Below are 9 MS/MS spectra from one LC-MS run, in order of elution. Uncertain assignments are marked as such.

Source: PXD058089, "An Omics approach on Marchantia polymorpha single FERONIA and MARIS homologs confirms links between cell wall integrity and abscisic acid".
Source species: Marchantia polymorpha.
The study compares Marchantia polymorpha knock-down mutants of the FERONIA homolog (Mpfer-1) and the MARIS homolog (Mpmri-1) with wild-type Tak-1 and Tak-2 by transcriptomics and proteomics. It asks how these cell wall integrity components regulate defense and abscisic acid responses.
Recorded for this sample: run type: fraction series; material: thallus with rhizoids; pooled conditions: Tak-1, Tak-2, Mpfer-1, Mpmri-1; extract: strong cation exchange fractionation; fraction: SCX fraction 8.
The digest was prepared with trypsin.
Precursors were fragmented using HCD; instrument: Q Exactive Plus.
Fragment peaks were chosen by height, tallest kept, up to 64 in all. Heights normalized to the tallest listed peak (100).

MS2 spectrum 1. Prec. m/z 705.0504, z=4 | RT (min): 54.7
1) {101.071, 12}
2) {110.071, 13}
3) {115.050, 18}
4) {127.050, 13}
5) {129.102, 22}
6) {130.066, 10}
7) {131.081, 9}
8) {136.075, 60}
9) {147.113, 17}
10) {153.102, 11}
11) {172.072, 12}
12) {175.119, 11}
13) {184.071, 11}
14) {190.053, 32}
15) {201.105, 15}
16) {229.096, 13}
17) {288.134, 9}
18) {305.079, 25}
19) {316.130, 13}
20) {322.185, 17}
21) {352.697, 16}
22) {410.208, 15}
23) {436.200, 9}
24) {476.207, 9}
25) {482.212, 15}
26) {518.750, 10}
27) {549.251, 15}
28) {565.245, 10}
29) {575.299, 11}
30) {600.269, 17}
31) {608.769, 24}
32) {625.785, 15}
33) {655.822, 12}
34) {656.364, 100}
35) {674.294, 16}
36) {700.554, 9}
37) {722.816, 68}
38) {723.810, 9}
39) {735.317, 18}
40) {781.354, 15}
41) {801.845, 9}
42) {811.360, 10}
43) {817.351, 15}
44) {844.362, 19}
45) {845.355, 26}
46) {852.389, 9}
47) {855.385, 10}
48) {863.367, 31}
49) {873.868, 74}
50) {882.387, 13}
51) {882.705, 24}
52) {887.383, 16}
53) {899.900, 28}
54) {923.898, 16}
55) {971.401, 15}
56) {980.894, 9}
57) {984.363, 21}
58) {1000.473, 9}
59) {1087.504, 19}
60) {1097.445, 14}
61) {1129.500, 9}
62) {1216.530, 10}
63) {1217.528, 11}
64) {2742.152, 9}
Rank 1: GGGGGGGGRNEDVGGYEQDYDDRPEFR as its M+1 isotope
Probability correct: 0.85
Other candidates: GGGGGGGGRN[Deamidated]EDVGGYEQDYDDRPEFR [0.15]
Fragment annotation (top candidate): immonium Q at 101.071 | b2 at 115.050 | immonium Y at 136.075 | b3 at 172.072 | y1 at 175.119 | b4 at 229.096 | y2 at 322.185 | y5^2 at 352.697 | y6^2 at 410.208 | y8^2 at 549.251 | b16^2 at 674.294 | prec-17^4 at 700.554 | y11^2 at 735.317 | y22^3 at 844.362 | y13^2 at 845.355 | y23^3 at 863.367 | y14^2 at 873.868 | y24^3 at 882.387 | b12 at 971.401 | y26-17 at 2742.152

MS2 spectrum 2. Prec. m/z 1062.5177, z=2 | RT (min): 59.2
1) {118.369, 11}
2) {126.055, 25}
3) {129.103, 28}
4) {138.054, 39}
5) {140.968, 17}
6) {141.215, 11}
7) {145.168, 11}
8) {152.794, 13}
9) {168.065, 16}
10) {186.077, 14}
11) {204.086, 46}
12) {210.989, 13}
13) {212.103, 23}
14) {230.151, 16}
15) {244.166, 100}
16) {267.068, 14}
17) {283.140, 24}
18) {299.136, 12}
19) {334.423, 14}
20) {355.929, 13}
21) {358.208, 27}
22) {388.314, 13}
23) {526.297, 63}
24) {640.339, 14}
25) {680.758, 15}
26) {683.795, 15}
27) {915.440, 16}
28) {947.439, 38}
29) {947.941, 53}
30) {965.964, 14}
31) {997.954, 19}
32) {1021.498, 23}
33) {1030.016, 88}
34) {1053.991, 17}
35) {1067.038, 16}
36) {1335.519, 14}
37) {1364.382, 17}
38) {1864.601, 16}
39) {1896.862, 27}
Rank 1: KTPNSYM[Oxidation]LQQFENPANPK as its M+1 isotope
Probability correct: 0.90
Other candidates: nothing close
Fragment annotation: y1-18 at 129.103 | b2 at 230.151 | y2 at 244.166 | int. NPA at 283.140 | int. PNS at 299.136 | y3 at 358.208 | y5 at 526.297 | y6 at 640.339 | y16-64^2 at 915.440 | y16^2 at 947.439 | y16^2 iso1 at 947.941 | y17-64^2 at 965.964 | y17^2 at 997.954 | prec-64^2 at 1030.016

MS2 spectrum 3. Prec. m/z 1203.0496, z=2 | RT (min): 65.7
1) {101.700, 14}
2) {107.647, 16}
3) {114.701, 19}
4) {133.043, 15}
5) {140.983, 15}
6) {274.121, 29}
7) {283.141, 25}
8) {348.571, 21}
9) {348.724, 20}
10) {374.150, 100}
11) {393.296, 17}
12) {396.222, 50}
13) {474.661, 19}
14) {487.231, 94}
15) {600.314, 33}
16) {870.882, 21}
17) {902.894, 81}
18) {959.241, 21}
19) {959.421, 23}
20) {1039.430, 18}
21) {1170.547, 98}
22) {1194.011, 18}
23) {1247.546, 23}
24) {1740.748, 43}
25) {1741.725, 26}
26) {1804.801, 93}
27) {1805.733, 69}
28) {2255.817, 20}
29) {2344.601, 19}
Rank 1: NVC[Carbamidomethyl]IIPTSAHGTNPASAAM[Oxidation]C[Carbamidomethyl]GMK as its M+1 isotope
Probability correct: 0.45
Other candidates: NVC[Carbamidomethyl]IIPTSAHGTNPASAAMC[Carbamidomethyl]GM[Oxidation]K as its M+1 isotope [0.15]
Fragment annotation (top candidate): immonium C(cam) at 133.043 | int. C[Carbamidomethyl]I at 274.121 | int. NPA at 283.141 | b3 at 374.150 | b4 at 487.231 | b5 at 600.314 | y18^2 at 902.894 | y19^2 at 959.421 | y10 at 1039.430 | prec-64^2 at 1170.547 | prec-17^2 at 1194.011 | y13-64 at 1247.546 | y18 at 1804.801

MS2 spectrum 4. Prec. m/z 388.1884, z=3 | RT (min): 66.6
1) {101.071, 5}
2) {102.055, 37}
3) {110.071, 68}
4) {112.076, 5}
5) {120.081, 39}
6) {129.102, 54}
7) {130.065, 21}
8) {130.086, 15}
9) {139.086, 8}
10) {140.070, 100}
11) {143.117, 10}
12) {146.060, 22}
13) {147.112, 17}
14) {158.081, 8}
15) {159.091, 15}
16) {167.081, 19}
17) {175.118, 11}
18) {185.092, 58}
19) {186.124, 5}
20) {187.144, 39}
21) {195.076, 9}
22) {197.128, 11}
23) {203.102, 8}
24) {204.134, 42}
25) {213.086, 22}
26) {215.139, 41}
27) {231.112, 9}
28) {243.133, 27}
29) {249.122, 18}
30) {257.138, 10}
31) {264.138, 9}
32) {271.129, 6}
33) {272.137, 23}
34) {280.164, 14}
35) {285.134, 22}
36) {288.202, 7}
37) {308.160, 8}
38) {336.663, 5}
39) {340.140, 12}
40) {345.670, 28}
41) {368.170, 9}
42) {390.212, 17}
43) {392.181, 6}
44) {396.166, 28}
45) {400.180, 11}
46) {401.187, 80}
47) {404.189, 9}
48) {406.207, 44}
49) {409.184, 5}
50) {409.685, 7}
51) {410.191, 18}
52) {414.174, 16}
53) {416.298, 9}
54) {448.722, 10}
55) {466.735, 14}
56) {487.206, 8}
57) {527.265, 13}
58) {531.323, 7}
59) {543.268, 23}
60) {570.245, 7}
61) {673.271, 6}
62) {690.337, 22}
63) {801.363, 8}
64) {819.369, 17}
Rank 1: ETLEFHW[Oxidation]GK
Probability correct: 0.60
Other candidates: ETLEFH[Oxidation]WGK [0.10]
Fragment annotation (top candidate): a1 at 102.055 | immonium H at 110.071 | immonium F at 120.081 | y1-18 at 129.102 | y1-17 at 130.086 | y1 at 147.112 | immonium W at 159.091 | y2-18 at 186.124 | int. TL-28 at 187.144 | int. TL-18 at 197.128 | a2 at 203.102 | y2 at 204.134 | b2-18 at 213.086 | int. TL at 215.139 | int. LE at 243.133 | int. FH-28 at 257.138 | y4^2 at 272.137 | int. FH at 285.134 | int. HW[Oxidation] at 340.140 | y5^2 at 345.670 | int. EFH-18 at 396.166 | y6-18^2 at 401.187 | y3 at 406.207 | y6^2 at 410.191 | int. EFH at 414.174 | y7^2 at 466.735 | int. FHW[Oxidation] at 487.206 | y4 at 543.268 | y5 at 690.337 | y6-18 at 801.363 | y6 at 819.369

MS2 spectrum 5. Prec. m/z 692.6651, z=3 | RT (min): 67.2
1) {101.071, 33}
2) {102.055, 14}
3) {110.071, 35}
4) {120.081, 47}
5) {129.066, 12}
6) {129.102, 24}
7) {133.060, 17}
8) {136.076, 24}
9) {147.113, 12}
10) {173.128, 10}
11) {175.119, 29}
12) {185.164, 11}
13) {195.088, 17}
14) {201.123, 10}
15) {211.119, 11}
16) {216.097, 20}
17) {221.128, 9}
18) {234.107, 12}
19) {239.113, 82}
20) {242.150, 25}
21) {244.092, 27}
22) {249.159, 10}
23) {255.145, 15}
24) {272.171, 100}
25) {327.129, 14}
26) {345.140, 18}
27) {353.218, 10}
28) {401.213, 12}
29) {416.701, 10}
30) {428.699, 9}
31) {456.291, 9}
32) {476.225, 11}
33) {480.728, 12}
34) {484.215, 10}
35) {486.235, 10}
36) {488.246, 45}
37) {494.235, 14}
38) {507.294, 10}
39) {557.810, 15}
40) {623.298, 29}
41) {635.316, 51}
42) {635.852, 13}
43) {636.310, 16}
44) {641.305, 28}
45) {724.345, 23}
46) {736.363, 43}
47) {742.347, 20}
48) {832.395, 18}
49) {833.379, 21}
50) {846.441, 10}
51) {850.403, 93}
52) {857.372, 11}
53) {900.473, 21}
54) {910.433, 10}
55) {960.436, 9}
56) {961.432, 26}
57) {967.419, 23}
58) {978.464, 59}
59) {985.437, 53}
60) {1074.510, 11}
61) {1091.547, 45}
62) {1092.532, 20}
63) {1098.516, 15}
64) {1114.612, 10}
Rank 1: HTPGTFTN[Deamidated]QLQNTFSEPR
Probability correct: 0.75
Other candidates: HTPGTFTNQ[Deamidated]LQNTFSEPR [0.20]
Fragment annotation (top candidate): immonium Q at 101.071 | immonium E at 102.055 | immonium H at 110.071 | immonium F at 120.081 | y1 at 175.119 | a2 at 211.119 | int. NT at 216.097 | b2 at 239.113 | int. QL at 242.150 | int. N[Deamidated]Q at 244.092 | y2-17 at 255.145 | y2 at 272.171 | int. TN[Deamidated]Q-18 at 327.129 | int. TN[Deamidated]Q at 345.140 | y3 at 401.213 | y7-18^2 at 416.701 | b5-18 at 476.225 | y8-18^2 at 480.728 | b9-18^2 at 484.215 | y4 at 488.246 | b5 at 494.235 | b6-18 at 623.298 | y5 at 635.316 | b6 at 641.305 | b7-18 at 724.345 | y6 at 736.363 | b7 at 742.347 | y7-18 at 832.395 | y7-17 at 833.379 | y7 at 850.403 | b8 at 857.372 | y16-18^2 at 910.433 | y8-17 at 961.432 | b9-18 at 967.419 | y8 at 978.464 | b9 at 985.437 | y9 at 1091.547 | b10 at 1098.516

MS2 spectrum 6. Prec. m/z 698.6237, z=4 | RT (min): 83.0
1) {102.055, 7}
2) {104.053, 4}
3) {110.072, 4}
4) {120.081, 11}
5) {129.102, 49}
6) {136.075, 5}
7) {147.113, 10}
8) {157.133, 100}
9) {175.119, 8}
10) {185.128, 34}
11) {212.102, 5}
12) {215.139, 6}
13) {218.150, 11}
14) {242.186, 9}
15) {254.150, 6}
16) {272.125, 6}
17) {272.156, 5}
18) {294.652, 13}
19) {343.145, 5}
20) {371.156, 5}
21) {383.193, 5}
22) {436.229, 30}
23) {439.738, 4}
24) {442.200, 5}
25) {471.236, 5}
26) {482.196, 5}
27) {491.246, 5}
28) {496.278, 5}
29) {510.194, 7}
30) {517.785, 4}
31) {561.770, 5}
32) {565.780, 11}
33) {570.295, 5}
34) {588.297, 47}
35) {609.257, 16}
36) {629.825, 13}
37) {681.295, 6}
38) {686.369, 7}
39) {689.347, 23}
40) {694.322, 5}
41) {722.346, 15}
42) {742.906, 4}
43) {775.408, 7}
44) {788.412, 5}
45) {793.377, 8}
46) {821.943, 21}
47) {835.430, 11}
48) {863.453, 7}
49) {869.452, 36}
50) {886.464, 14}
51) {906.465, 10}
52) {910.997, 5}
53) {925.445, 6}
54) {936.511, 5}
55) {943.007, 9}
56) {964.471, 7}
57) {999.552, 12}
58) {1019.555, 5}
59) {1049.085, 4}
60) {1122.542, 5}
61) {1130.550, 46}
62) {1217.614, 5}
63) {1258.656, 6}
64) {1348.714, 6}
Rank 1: ALN[Deamidated]EQHVLLEGTLLKPNMVTPGSEAK as its M+1 isotope
Probability correct: 0.70
Other candidates: ALNEQ[Deamidated]HVLLEGTLLKPNMVTPGSEAK as its M+1 isotope [0.20]
Fragment annotation (top candidate): immonium E at 102.055 | immonium M at 104.053 | immonium H at 110.072 | y1-18 at 129.102 | y1 at 147.113 | a2 at 157.133 | b2 at 185.128 | int. PN at 212.102 | int. TL at 215.139 | y2 at 218.150 | int. LK at 242.186 | a3 at 272.156 | y6^2 at 294.652 | int. PNM at 343.145 | int. PGSE at 371.156 | int. KPNM at 471.236 | y5 at 491.246 | int. N[Deamidated]EQH at 510.194 | y11^2 at 565.780 | y6-18 at 570.295 | y6 at 588.297 | y12^2 at 629.825 | y13^2 at 686.369 | y7 at 689.347 | b6 at 694.322 | y14^2 at 742.906 | y8 at 788.412 | b7 at 793.377 | y16^2 at 821.943 | y24^3 at 869.452 | y17^2 at 886.464 | b8 at 906.465 | b17^2 at 936.511 | y18^2 at 943.007 | y19^2 at 999.552 | b9 at 1019.555 | y20^2 at 1049.085 | y11 at 1130.550 | y12 at 1258.656

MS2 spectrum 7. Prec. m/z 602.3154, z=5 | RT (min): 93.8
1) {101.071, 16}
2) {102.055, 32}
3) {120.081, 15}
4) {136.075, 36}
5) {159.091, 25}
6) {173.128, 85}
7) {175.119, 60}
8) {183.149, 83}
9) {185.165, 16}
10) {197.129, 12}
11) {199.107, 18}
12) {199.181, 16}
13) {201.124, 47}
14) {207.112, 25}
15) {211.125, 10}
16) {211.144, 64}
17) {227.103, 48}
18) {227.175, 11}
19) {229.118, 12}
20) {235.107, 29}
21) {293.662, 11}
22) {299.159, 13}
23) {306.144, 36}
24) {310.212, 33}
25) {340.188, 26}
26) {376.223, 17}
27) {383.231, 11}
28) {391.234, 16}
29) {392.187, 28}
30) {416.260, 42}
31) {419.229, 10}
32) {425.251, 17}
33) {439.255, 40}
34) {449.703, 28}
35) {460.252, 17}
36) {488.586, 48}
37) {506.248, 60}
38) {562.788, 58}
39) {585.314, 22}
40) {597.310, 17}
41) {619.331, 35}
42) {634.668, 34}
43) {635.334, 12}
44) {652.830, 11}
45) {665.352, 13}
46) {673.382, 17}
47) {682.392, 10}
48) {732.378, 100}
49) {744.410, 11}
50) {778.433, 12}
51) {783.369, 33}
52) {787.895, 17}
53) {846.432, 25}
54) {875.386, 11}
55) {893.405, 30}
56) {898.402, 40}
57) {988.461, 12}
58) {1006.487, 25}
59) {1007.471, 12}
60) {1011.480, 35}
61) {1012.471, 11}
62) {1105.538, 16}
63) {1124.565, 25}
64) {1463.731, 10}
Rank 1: YAAISQDSGLVPIVEPEILLDGEHGIDR as its M+1 isotope
Probability correct: 0.99
Other candidates: nothing close
Fragment annotation: immonium Q at 101.071 | immonium E at 102.055 | immonium Y at 136.075 | int. IS-28 at 173.128 | y1 at 175.119 | int. PI-28 at 183.149 | int. VP at 197.129 | int. EP-28 at 199.107 | int. IL-28 at 199.181 | int. IS at 201.124 | a2 at 207.112 | int. PI at 211.144 | int. EP at 227.103 | int. IL at 227.175 | int. VE at 229.118 | b2 at 235.107 | y5^2 at 299.159 | b3 at 306.144 | int. LVP at 310.212 | int. PEI at 340.188 | a4 at 391.234 | y7^2 at 392.187 | b4 at 419.229 | int. PIVE at 439.255 | y8^2 at 449.703 | y4 at 460.252 | y13^3 at 488.586 | y9^2 at 506.248 | y10^2 at 562.788 | y5 at 597.310 | y11^2 at 619.331 | y17^3 at 634.668 | int. PIVEPE at 665.352 | y13^2 at 732.378 | y7 at 783.369 | y14-18^2 at 787.895 | y15^2 at 846.432 | b9-18 at 875.386 | b9 at 893.405 | y8 at 898.402 | b10-18 at 988.461 | b10 at 1006.487 | y9 at 1011.480 | b11 at 1105.538 | y10 at 1124.565 | y13 at 1463.731

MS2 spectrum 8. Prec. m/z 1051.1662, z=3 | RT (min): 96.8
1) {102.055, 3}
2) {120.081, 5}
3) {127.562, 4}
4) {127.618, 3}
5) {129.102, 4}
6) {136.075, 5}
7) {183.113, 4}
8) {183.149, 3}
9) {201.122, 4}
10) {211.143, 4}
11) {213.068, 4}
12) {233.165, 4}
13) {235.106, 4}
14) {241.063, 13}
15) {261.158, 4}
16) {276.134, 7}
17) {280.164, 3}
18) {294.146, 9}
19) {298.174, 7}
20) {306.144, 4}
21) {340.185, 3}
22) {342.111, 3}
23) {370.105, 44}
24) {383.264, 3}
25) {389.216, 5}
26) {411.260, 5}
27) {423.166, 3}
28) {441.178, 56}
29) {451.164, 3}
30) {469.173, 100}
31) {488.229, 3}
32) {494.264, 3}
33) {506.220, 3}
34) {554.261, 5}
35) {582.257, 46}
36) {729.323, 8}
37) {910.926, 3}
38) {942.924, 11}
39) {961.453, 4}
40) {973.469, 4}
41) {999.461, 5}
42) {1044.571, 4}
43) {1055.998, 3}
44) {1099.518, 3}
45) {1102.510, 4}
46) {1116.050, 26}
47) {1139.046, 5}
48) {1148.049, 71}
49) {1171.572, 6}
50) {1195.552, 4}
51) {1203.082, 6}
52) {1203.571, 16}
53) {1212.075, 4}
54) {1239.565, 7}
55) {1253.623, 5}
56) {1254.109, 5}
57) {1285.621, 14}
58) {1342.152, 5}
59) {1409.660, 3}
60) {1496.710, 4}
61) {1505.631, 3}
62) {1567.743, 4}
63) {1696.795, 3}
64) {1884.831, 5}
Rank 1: C[Pyro-carbamidomethyl]PEVLFQPSLIGMEASGIHETTYNSIM[Oxidation]K
Probability correct: 0.75
Other candidates: nothing close
Fragment annotation: immonium E at 102.055 | immonium F at 120.081 | y1-18 at 129.102 | immonium Y at 136.075 | int. SL-18 at 183.113 | int. SL at 201.122 | a2 at 213.068 | int. LF-28 at 233.165 | b2 at 241.063 | int. LF at 261.158 | int. FQ at 276.134 | int. PSL-18 at 280.164 | y2 at 294.146 | int. PSL at 298.174 | a3 at 342.111 | b3 at 370.105 | int. LFQ at 389.216 | int. PSLI at 411.260 | a4 at 441.178 | b4-18 at 451.164 | b4 at 469.173 | y4 at 494.264 | a5 at 554.261 | b5 at 582.257 | b6 at 729.323 | y17-64^2 at 910.926 | y17^2 at 942.924 | y8 at 973.469 | y18^2 at 999.461 | y19^2 at 1055.998 | y20^2 at 1099.518 | y9 at 1102.510 | y21-64^2 at 1116.050 | y21-18^2 at 1139.046 | y21^2 at 1148.049 | y22-18^2 at 1203.082 | y22-17^2 at 1203.571 | y22^2 at 1212.075 | y10 at 1239.565 | y23^2 at 1285.621 | y24^2 at 1342.152 | y12 at 1409.660 | y13 at 1496.710 | y14 at 1567.743 | y15 at 1696.795 | y17 at 1884.831

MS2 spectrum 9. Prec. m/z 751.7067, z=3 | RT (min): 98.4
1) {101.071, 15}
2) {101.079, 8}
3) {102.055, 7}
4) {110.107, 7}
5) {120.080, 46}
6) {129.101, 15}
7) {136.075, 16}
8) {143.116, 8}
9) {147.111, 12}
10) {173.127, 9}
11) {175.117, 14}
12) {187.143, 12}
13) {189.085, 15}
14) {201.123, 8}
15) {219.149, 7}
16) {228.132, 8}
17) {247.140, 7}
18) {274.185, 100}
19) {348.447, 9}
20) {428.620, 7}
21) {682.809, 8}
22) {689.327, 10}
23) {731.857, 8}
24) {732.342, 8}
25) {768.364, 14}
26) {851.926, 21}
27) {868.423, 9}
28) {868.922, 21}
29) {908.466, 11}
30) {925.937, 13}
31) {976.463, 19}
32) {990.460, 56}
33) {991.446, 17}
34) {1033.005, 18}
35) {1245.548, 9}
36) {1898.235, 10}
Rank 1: STLTDSLVAAAGIIAQADAGDVR with a calcium ion in place of two protons (+37.947 Da); the site is not settled
Probability correct: 0.40
Other candidates: nothing close
Fragment annotation: immonium Q at 101.071 | y1 at 175.117 | b2 at 189.085 | y2 at 274.185 | y16^2 at 768.364 | y18^2 at 868.423 | y19^2 at 925.937 | y20^2 at 976.463 | y21^2 at 1033.005